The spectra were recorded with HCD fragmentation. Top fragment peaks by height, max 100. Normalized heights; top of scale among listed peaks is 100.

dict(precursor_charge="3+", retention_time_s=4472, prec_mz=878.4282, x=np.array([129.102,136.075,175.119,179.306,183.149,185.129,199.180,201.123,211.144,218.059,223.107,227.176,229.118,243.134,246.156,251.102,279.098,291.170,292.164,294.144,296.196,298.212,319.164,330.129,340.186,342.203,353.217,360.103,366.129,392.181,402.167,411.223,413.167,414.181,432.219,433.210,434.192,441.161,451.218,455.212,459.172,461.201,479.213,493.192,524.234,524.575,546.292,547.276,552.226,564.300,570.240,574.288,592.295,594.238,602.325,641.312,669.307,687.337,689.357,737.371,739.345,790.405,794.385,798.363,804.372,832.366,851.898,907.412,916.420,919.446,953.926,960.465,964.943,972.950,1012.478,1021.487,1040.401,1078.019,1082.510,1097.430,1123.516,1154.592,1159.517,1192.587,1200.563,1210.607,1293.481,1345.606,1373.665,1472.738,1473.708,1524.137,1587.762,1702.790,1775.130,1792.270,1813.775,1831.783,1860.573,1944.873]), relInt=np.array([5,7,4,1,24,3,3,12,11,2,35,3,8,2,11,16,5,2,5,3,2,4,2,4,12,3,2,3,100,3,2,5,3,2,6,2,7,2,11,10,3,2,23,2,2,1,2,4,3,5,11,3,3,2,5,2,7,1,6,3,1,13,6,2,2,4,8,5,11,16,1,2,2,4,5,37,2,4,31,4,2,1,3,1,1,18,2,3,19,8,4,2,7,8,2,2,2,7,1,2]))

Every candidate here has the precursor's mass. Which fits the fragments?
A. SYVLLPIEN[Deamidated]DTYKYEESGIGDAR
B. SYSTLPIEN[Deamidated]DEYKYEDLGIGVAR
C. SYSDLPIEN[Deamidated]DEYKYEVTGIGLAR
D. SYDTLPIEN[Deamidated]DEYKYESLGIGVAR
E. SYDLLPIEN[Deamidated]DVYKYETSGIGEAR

E - SYDLLPIEN[Deamidated]DVYKYETSGIGEAR. Count of matched b and y ions: 4 for A, 3 for B, 3 for C, 6 for D and 22 for E.

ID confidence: 99%
Peak annotations:
ion	m/z
y1	175.12
y2	246.16
y4	432.22
y6	602.33
y8	790.41
y9	919.45
y10	1082.51
y11	1210.61
y12	1373.67
y12++	687.34
y13	1472.74
y14	1587.76
y14++	794.39
y15	1702.79
y15++	851.90
y16++	916.42
y18++	1021.49
b2	251.10
b3	366.13
b4	479.21
b5	592.30
b16++	972.95
y9-H2O++	451.22
y11-H2O	1192.59
y16-H2O++	907.41
y18-H2O++	1012.48
b4-H2O	461.20
b5-H2O	574.29
a2	223.11
a5	564.30
internal LP-CO	183.15
internal LL-CO	199.18
internal DL-CO	201.12
internal LP	211.14
internal LL	227.18
internal DL	229.12
internal IE	243.13
internal YD	279.10
internal YK	292.16
internal N[Deamidated]DV	330.13
internal PIE	340.19
internal DLL	342.20
internal EN[Deamidated]D	360.10
internal YDL	392.18
internal PIEN[Deamidated]	455.21
internal EN[Deamidated]DV	459.17
internal N[Deamidated]DVY	493.19
internal PIEN[Deamidated]D	570.24
internal PIEN[Deamidated]DV	669.31
Imm-Y	136.08